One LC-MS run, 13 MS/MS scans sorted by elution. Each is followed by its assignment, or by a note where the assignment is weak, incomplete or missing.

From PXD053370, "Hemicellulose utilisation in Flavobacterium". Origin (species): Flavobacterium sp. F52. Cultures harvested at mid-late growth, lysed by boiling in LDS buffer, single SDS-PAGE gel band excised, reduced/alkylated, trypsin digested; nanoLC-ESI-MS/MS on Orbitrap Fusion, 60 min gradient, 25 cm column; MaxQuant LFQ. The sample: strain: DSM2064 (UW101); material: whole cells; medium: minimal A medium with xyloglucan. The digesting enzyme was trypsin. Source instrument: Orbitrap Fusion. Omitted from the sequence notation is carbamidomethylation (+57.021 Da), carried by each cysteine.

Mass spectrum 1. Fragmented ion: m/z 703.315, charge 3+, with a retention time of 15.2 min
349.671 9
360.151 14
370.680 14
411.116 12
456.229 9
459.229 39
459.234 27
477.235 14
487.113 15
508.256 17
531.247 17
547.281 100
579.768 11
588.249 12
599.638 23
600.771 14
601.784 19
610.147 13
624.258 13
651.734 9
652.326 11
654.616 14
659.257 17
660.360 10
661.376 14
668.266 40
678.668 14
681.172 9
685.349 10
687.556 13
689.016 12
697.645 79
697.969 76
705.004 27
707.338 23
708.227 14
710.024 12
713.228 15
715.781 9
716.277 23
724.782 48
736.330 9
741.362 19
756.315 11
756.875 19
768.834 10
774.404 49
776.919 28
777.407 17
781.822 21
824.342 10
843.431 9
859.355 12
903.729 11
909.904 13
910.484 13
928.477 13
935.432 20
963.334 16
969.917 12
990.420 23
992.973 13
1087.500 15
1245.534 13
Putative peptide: KYVAHDETN(deam)DCNIGDTVR
Estimated confidence: tentative
Lower-ranked matches: KYVAHDETNDCN(deam)IGDTVR (doubtful)
These differ only in where the modification sits.
Neutral mass: 2106.923 Da
Marked peaks under the best match:
547.281 → y5
660.360 → y6 +I
774.404 → y7 +N
859.355 → y15++
990.420 → y17++ +YV
724.782 → b12++
624.258 → y11-H2O++
659.257 → b11-NH3++
715.781 → b12-H2O++
716.277 → b12-NH3++
697.645 → parent-NH3+++

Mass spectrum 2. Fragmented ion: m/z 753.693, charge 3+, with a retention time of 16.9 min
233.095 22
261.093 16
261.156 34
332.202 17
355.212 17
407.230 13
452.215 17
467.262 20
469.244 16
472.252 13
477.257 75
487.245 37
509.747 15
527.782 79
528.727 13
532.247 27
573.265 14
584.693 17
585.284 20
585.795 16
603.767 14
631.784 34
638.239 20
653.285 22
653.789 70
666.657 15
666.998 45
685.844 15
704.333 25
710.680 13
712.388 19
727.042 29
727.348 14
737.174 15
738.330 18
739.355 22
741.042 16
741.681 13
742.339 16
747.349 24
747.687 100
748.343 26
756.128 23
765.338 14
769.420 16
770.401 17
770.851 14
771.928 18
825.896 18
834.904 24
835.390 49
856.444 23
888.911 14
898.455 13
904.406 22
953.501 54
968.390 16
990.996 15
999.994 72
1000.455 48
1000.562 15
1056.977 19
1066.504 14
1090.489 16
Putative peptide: METTKPESWN(deam)TPSGPKPENK
Estimated confidence: fairly confident
Matched intensity: 53%
Neutral mass: 2258.057 Da
Marked peaks:
261.156 → y2 +NK
487.245 → y4 +PE
712.388 → y6 +PK
769.420 → y7 +G
856.444 → y8 +S
953.501 → y9 +P
477.257 → y9++
527.782 → y10++ +T
585.284 → y11++ +N(deam)
834.904 → y15++
999.994 → y18++ +TTK
666.998 → y18+++
261.093 → b2 +ME
904.406 → b8
1090.489 → b9 +W
653.789 → b11++ +N(deam)T
1056.977 → b19++
469.244 → y4-H2O
825.896 → y15-H2O++
990.996 → y18-H2O++
573.265 → b5-H2O
765.338 → b14-H2O++
233.095 → a2
747.687 → parent-H2O+++
467.262 → int. PSGPK

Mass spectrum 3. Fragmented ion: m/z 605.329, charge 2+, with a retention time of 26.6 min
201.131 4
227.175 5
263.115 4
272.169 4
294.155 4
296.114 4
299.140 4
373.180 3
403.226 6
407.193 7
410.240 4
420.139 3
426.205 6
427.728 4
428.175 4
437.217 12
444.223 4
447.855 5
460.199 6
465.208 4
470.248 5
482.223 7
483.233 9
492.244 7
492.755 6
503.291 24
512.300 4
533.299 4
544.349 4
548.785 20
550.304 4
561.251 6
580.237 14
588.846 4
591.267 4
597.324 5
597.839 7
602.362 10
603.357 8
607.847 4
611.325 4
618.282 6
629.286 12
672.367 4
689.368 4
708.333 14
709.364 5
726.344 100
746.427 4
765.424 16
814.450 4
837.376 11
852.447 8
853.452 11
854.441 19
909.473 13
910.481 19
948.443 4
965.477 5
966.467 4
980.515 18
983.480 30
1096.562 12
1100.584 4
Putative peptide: IIEKPFGYDK
Estimated confidence: confident
Matched intensity: 43%
Neutral mass: 1208.643 Da
Marked peaks:
482.223 → y4
629.286 → y5 +F
726.344 → y6 +P
854.441 → y7 +K
983.480 → y8 +E
492.244 → y8++
1096.562 → y9 +I
548.785 → y9++
227.175 → b2 +II
407.193 → y3-H2O
708.333 → y6-H2O
965.477 → y8-H2O
580.237 → int. PFGYD

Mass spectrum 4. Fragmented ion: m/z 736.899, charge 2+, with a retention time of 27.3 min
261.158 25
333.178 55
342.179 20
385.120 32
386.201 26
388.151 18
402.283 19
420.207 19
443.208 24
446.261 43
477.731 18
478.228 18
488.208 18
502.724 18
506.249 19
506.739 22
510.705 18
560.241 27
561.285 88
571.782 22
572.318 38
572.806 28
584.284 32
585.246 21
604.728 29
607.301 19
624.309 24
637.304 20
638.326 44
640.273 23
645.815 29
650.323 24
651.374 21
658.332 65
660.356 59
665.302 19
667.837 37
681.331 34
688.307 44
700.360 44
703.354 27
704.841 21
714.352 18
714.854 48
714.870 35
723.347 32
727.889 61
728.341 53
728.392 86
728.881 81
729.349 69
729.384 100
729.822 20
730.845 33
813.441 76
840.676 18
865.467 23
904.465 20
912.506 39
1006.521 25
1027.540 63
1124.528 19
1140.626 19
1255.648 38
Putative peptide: ITDRDVIVDIN(deam)AK
Estimated confidence: confident
Matched intensity: 33%
Neutral mass: 1471.783 Da
Marked peaks:
333.178 → y3 +N(deam)AK
446.261 → y4 +I
561.285 → y5 +D
660.356 → y6 +V
572.318 → y10++
700.360 → b6
813.441 → b7 +I
912.506 → b8 +V
1027.540 → b9 +D
1140.626 → b10 +I
1255.648 → b11 +N(deam)
727.889 → parent-H2O++
728.392 → parent-NH3++
488.208 → int. TDRD

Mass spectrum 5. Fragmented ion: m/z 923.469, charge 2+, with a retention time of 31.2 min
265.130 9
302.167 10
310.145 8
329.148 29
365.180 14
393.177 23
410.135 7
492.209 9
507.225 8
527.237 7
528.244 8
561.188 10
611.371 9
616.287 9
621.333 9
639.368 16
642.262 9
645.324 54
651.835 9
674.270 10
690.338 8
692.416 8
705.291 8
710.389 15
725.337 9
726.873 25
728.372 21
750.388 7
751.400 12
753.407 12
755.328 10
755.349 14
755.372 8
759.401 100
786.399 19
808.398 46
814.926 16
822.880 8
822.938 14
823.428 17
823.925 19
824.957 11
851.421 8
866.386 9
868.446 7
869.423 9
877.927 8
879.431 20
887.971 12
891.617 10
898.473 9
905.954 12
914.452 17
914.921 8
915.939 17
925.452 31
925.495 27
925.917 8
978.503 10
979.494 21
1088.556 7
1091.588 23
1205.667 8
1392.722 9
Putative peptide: AEQPTN(deam)LLVAYPNSTAR
Estimated confidence: fairly confident
Matched intensity: 44%
Neutral mass: 1844.923 Da
Marked peaks:
645.324 → y6
808.398 → y7 +Y
879.431 → y8 +A
978.503 → y9 +V
1091.588 → y10 +L
759.401 → y14++
823.428 → y15++ +Q
329.148 → b3 +AEQ
527.237 → b5 +PT
642.262 → b6 +N(deam)
755.349 → b7 +L
868.446 → b8 +L
651.835 → y12-NH3++
750.388 → y14-H2O++
814.926 → y15-NH3++
851.421 → b8-NH3
914.452 → parent-H2O++
639.368 → int. PTN(deam)LLV
823.925 → y15++ iso1

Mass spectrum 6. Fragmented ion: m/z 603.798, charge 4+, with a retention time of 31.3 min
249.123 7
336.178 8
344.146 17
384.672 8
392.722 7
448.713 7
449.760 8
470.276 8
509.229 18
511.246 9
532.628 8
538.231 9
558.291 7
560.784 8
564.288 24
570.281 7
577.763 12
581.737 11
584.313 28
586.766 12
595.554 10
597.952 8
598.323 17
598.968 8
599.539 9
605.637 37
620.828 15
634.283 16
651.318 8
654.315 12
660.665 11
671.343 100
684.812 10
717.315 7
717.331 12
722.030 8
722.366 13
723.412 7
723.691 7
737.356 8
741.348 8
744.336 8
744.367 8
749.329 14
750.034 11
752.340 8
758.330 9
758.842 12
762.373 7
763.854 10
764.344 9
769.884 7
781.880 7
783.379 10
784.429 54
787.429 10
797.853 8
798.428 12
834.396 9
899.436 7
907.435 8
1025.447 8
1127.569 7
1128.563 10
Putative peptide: FTNATHNLDGTLN(deam)DLLSNVSHK
Estimated confidence: fairly confident
Matched intensity: 48%
Neutral mass: 2411.163 Da
Marked peaks:
470.276 → y4
584.313 → y5 +N
671.343 → y6 +S
336.178 → y6++
784.429 → y7 +L
392.722 → y7++
1127.569 → y10 +N(deam)DL
564.288 → y10++
620.828 → y11++ +L
722.030 → y20+++
249.123 → b2 +FT
899.436 → b8
586.766 → b11++ +DGT
758.330 → b14++ +LN(deam)D
654.315 → y6-NH3
384.672 → b7-H2O++
577.763 → b11-H2O++
749.329 → b14-H2O++
599.539 → parent-NH3++++
344.146 → int. LN(deam)D
722.366 → y20+++ iso1
1128.563 → y10 iso1

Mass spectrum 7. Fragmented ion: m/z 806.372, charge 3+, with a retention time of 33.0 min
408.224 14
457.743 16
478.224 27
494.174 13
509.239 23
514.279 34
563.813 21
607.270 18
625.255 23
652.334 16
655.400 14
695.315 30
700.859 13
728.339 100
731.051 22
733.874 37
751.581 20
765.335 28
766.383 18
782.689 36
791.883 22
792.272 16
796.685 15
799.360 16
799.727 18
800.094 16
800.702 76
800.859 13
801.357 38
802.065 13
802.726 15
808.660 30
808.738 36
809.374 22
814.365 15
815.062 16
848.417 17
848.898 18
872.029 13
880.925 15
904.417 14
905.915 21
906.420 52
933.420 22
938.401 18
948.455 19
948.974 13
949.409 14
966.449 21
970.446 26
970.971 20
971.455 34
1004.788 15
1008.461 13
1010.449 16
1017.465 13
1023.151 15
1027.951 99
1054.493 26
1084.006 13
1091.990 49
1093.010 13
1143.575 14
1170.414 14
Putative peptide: AYKDENN(deam)DVWLFRPDENYK
Estimated confidence: tentative
Lower-ranked matches: AYKDEN(deam)NDVWLFRPDENYK (doubtful)
These differ only in where the modification sits.
Neutral mass: 2416.094 Da
Marked peaks under the best match:
765.335 → y6
733.874 → y11++
848.898 → y13++ +N(deam)D
905.915 → y14++ +N
970.446 → y15++ +E
1027.951 → y16++ +D
1091.990 → y17++ +K
728.339 → y17+++
782.689 → y18+++ +Y
478.224 → b4
607.270 → b5 +E
904.417 → y7-NH3
800.702 → parent-NH3+++

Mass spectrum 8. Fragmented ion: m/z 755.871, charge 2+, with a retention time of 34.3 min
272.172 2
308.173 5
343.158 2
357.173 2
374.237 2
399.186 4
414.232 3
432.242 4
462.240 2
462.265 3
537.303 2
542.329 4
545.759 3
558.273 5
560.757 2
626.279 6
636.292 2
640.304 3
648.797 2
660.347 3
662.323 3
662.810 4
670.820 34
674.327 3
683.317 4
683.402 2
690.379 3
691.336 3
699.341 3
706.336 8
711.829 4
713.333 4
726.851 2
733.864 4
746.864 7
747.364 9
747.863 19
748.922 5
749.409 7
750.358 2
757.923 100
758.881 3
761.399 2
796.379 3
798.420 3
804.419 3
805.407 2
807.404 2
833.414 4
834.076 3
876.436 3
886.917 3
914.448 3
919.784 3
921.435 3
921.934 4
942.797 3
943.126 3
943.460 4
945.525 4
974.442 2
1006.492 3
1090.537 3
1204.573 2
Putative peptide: ELNFAMNEVTVSR picked at isotope +1
Estimated confidence: tentative
Neutral mass: 1509.727 Da (M+1 peak)
Marked peaks:
462.265 → y4
690.379 → y6 +EV
804.419 → y7 +N
1006.492 → y9 +AM
357.173 → b3 +ELN
706.336 → b6 +FAM
746.864 → parent-NH3++
747.364 → parent-NH3++ iso1

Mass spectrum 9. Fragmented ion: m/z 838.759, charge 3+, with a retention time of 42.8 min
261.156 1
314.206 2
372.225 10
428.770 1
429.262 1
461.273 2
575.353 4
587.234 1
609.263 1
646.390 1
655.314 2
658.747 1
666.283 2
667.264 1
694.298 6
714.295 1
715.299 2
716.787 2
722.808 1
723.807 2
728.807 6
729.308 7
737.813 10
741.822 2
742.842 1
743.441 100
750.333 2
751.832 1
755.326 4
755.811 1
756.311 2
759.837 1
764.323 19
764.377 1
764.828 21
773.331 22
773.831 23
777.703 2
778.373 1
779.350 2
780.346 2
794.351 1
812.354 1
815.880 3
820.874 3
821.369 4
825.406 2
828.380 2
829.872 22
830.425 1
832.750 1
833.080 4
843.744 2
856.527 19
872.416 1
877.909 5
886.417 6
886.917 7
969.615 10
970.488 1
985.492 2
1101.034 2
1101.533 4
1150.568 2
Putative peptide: TLVFNHDSWDN(deam)GSAIIPAPAFLK
Estimated confidence: tentative
Lower-ranked matches: TLVFN(deam)HDSWDNGSAIIPAPAFLK (doubtful)
These differ only in where the modification sits.
Neutral mass: 2513.255 Da
Marked peaks under the best match:
575.353 → y5
646.390 → y6 +A
743.441 → y7 +P
372.225 → y7++
856.527 → y8 +I
428.770 → y8++
969.615 → y9 +I
970.488 → y18++
1101.034 → y20++ +FN
1150.568 → y21++ +V
314.206 → b3 +TLV
461.273 → b4 +F
694.298 → b12++
737.813 → b13++ +S
773.331 → b14++ +A
829.872 → b15++ +I
886.417 → b16++ +I
728.807 → b13-H2O++
729.308 → b13-NH3++
764.323 → b14-H2O++
820.874 → b15-H2O++
821.369 → b15-NH3++
877.909 → b16-NH3++
832.750 → parent-H2O+++
833.080 → parent-NH3+++
764.828 → b14-H2O++ iso1
773.831 → b14++ iso1
886.917 → b16++ iso1
1101.533 → y20++ iso1

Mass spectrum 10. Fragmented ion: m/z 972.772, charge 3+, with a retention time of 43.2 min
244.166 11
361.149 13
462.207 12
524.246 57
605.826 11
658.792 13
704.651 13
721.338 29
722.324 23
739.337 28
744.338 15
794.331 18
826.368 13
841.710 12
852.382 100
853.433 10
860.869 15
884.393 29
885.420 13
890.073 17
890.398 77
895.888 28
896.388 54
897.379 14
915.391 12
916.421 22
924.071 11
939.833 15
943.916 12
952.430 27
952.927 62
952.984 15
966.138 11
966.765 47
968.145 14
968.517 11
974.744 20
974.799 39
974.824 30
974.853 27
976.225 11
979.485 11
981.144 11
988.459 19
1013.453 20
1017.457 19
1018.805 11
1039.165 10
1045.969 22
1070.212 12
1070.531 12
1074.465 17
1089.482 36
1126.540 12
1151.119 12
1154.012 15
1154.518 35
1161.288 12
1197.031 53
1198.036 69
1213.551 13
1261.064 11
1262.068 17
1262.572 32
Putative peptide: FTFQSQSN(deam)GSKPMDYALEDFFGSSPK
Estimated confidence: fairly confident
Matched intensity: 40%
Neutral mass: 2915.294 Da
Marked peaks:
244.166 → y2 +PK
1013.453 → y9
1126.540 → y10 +L
852.382 → y15++
916.421 → y16++ +K
988.459 → y18++ +GS
1045.969 → y19++ +N(deam)
1089.482 → y20++ +S
1197.031 → y22++ +SQ
1261.064 → y23++ +Q
524.246 → b4
739.337 → b6 +SQ
826.368 → b7 +S
1213.551 → b11
895.888 → b16++
952.430 → b17++ +L
1074.465 → b19++ +ED
943.916 → b17-NH3++
966.765 → parent-H2O+++
896.388 → b16++ iso1

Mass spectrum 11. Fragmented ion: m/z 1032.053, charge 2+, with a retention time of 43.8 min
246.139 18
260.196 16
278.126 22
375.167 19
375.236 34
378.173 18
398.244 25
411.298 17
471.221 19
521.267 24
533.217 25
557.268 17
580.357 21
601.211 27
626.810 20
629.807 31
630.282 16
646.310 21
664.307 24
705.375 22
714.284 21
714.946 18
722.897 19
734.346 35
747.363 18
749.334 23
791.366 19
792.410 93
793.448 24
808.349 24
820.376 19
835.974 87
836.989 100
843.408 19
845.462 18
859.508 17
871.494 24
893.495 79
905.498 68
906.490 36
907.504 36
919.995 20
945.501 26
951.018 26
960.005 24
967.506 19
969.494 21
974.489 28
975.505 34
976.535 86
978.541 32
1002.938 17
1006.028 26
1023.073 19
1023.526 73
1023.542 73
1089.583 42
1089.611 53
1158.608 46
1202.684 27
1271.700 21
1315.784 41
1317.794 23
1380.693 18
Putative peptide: YNN(deam)GANLLLLAISSDKDLK
Estimated confidence: fairly confident
Matched intensity: 39%
Neutral mass: 2062.091 Da
Marked peaks:
260.196 → y2 +LK
705.375 → y6
792.410 → y7 +S
905.498 → y8 +I
976.535 → y9 +A
1089.611 → y10 +L
1202.684 → y11 +L
1315.784 → y12 +L
714.946 → y13++ +L
835.974 → y16++ +GAN
893.495 → y17++ +N(deam)
974.489 → b9
1158.608 → b11 +LA
1271.700 → b12 +I
843.408 → b8-H2O
1023.542 → parent-NH3++
411.298 → int. LLLA

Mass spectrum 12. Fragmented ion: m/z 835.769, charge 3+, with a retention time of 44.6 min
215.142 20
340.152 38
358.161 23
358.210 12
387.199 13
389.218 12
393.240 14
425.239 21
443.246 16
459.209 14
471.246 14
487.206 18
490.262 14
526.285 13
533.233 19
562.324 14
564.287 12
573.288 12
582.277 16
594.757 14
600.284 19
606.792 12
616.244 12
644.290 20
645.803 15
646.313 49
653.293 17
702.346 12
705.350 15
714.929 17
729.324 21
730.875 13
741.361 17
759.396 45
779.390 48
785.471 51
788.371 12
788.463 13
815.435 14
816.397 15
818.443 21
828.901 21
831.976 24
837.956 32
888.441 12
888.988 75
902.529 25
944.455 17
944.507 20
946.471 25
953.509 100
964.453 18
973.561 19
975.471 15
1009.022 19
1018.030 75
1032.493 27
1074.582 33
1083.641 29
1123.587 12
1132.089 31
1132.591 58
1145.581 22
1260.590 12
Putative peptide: not identified
Neutral mass: 2504.285 Da

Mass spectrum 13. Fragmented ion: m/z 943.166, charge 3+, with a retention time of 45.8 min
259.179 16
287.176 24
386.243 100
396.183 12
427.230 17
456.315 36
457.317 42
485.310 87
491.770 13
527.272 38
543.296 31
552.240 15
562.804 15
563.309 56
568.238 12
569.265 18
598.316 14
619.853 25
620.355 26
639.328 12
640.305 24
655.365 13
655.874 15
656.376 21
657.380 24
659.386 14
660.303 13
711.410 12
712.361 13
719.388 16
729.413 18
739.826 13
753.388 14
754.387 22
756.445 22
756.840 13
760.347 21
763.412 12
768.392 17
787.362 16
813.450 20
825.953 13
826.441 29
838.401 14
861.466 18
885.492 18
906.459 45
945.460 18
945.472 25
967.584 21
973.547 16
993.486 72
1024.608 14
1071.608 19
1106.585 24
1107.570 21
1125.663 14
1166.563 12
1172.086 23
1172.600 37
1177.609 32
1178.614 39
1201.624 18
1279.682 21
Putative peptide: (+26)-LFVVPGNAGTAAIAENVAISPTDFEAVK
Estimated confidence: doubtful
Neutral mass: 2826.476 Da
Marked peaks:
906.459 → y8
993.486 → y9 +S
1106.585 → y10 +I
1177.609 → y11 +A
1172.086 → y24++
287.176 → b2 +(+26)-LF
386.243 → b3 +V
485.310 → b4 +V
1107.570 → b12-NH3
259.179 → a2
457.317 → a4
1178.614 → y11 iso1